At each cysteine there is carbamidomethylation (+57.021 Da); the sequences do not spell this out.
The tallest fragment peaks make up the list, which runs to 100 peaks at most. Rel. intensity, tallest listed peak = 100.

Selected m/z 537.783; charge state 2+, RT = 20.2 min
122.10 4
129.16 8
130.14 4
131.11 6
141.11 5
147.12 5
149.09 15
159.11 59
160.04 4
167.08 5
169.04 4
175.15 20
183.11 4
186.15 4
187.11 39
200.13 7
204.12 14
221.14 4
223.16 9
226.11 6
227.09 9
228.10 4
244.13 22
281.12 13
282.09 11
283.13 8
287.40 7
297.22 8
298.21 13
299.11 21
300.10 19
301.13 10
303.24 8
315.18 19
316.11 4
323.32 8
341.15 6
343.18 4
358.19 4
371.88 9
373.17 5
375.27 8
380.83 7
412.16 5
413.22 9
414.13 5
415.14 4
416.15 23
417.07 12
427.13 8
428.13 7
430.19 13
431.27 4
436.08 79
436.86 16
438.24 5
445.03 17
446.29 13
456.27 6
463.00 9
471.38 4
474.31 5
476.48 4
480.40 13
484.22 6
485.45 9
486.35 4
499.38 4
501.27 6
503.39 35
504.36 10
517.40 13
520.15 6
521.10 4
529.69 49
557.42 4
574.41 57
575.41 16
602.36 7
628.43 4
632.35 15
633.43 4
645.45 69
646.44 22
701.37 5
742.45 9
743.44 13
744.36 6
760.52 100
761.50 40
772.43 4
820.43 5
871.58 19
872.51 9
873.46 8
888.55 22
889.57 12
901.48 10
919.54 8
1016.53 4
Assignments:
| m/z | ion |
|---|---|
| 129.16 | y1-H2O |
| 147.12 | y1 |
| 159.11 | a2 |
| 169.04 | b2-H2O |
| 187.11 | b2 |
| 297.22 | b3-H2O |
| 298.21 | b3-NH3 |
| 303.24 | y2 |
| 315.18 | b3 |
| 323.32 | y6++ |
| 412.16 | b4-H2O |
| 413.22 | b4-NH3 |
| 430.19 | b4 |
| 431.27 | b4 M+1 |
| 445.03 | y8++ |
| 480.40 | y9++ |
| 484.22 | b5-NH3 |
| 501.27 | b5 |
| 503.39 | y4 |
| 504.36 | y4 M+1 |
| 529.69 | prec-NH3++ |
| 557.42 | y5-NH3 |
| 574.41 | y5 |
| 575.41 | y5 M+1 |
| 628.43 | y6-NH3 |
| 645.45 | y6 |
| 646.44 | y6 M+1 |
| 742.45 | y7-H2O |
| 743.44 | y7-NH3 |
| 760.52 | y7 |
| 761.50 | y7 M+1 |
| 772.43 | b8 |
| 888.55 | y8 |
| 889.57 | y8 M+1 |
ID: DAQDAASLRK [very strong]
Modified residues: none; Theoretical neutral mass: 1073.5465 Da; Matched intensity: 53%; Bonds covered: 8 of 9; Protein: Uncharacterized protein (Tb07.26A24.630, Q57X78); Neutral mass: 1073.551 Da

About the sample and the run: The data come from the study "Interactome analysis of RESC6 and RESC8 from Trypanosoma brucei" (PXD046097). The sample comes from Trypanosoma brucei. Recorded for this sample: strain: procyclic form 29-13; material: mitochondrial extract; extract: streptavidin pulldown of biotinylated proteins; genotype: RESC8-TurboID, RESC14 RNAi. Proteins were subjected to digestion with trypsin. Setup: Orbitrap Fusion Lumos, HCD. MS2 resolution: low (0.5 m/z tolerance).